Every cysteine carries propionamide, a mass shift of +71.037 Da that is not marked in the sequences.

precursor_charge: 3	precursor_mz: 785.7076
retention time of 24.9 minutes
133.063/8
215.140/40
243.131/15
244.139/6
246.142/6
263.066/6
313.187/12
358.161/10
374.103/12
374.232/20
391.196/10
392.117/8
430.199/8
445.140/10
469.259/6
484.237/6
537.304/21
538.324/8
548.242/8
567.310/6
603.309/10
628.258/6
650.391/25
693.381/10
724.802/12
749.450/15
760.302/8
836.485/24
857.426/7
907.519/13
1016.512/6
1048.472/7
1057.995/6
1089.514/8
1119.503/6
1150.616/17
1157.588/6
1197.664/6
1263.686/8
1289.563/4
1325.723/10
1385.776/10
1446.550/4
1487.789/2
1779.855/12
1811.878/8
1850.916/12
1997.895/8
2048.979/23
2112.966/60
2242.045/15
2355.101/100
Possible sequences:
1. IEDM(ox)AMM(ox)THLNEASVLYNLK	45%
2. IEDM(ox)AM(ox)MTHLNEASVLYNLK	35%
3. IEDMAM(ox)M(ox)THLNEASVLYNLK	20%
These differ only in where the modification sits.
Peak assignments, assuming the first:
a2	215.140
b2	243.131
b3	358.161
int. LYN	391.196
y4	537.304
y5	650.391
b12++	724.802
y6	749.450
b13++	760.302
y7	836.485
y8	907.519
b18++	1048.472
y10	1150.616
y11	1263.686
y15	1779.855
y16	1850.916
y18-CH4SO	2048.979
y18	2112.966
y19	2242.045
prec	2355.101

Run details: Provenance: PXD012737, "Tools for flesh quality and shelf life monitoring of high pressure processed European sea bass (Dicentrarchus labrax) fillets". Sample organism: Dicentrarchus labrax. The sample: run type: pooled QC. enzyme=trypsin. Recorded on TripleTOF 5600.